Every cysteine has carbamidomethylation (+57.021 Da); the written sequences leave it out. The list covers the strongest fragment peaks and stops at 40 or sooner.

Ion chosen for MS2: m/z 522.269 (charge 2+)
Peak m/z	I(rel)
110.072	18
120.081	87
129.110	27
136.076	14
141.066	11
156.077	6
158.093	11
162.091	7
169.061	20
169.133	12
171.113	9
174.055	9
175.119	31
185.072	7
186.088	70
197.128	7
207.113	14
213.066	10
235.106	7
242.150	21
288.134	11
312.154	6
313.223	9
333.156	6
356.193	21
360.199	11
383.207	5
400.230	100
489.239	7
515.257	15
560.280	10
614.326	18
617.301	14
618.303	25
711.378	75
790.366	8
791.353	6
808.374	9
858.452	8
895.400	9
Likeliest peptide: ANFPVDPQR
P(correct): 99%
Explained intensity: 64%; Protein: S-formylglutathione hydrolase (ESD, P10768); Location: 134-142; Protein's organism: Homo sapiens; Observed mass: 1042.523 Da; Peptide ends: one end was not made by the enzyme; Order taken from the database: A1-N2, P7-Q8
Fragment ions: 400.23 (y3) | 120.08 (imm(F)) | 711.38 (y6) | 186.09 (b2) | 175.12 (y1) | 356.19 (y6++) | 169.06 (b2-NH3) | 614.33 (y5) | 515.26 (y4) | 169.13 (int. PV-CO) | 158.09 (a2) | 858.45 (y7) | 197.13 (int. PV) | 333.16 (b3) | 312.15 (int. PVD) | 383.21 (y3-NH3)

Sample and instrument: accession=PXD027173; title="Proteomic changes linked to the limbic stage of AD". Organism of origin: Homo sapiens. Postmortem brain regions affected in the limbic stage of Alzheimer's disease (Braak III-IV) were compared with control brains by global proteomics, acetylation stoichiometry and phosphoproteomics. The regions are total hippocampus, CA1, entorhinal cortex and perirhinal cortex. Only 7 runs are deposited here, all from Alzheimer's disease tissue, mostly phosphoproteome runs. Experimental condition: material: brain tissue, entorhinal cortex; clinical group: Alzheimer's disease (Braak stage III-IV); extract: NAS-d3 chemical acetylation, unenriched peptides (global proteome and acetylome). Proteolysis: trypsin. Fragmentation by HCD; spectra measured on Q Exactive HF.